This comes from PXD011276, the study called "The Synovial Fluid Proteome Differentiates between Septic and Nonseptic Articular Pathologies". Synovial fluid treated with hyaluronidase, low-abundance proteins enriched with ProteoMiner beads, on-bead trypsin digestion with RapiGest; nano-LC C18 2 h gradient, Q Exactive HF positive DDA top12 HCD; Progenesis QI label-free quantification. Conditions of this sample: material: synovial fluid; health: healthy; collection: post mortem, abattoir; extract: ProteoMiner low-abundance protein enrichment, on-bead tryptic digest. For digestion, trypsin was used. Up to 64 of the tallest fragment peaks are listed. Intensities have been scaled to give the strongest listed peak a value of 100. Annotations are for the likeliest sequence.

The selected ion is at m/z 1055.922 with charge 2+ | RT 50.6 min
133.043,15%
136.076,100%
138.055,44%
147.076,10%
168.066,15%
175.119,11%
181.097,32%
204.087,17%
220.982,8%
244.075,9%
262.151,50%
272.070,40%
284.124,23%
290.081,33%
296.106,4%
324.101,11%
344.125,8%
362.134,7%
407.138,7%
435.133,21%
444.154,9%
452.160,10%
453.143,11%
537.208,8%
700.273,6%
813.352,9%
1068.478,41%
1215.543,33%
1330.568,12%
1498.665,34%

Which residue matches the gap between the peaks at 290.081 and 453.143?
Between the peaks lies a gap of 163.062, matching tyrosine (Y), for which the residue mass is 163.063.

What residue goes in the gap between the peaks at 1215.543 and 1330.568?
Here the gap is 115.025, a match for aspartate (D) with its residue mass of 115.027.

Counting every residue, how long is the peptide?
It has 17 residues.

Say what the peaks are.
175.119 -> y1; 262.151 -> y2; 537.208 -> y4; 700.273 -> y5; 813.352 -> y6; 1068.478 -> y9; 1215.543 -> y10; 1330.568 -> y11; 1498.665 -> y13; 290.081 -> b2; 453.143 -> b3; 272.070 -> b2-H2O; 435.133 -> b3-H2O; 284.124 -> internal-PAD; 296.106 -> internal-C[Carbamidomethyl]Y-CO; 324.101 -> internal-C[Carbamidomethyl]Y; 444.154 -> internal-C[Carbamidomethyl]PAD; 133.043 -> immonium C(cam); 136.076 -> immonium Y

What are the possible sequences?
{"EC[Carbamidomethyl]YC[Carbamidomethyl]PADFPSALYC[Carbamidomethyl]DSR": 0.99}

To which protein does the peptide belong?
Proline and arginine rich end leucine rich repeat protein (PRELP, A0A5F5PMQ1), residues 95 to 111.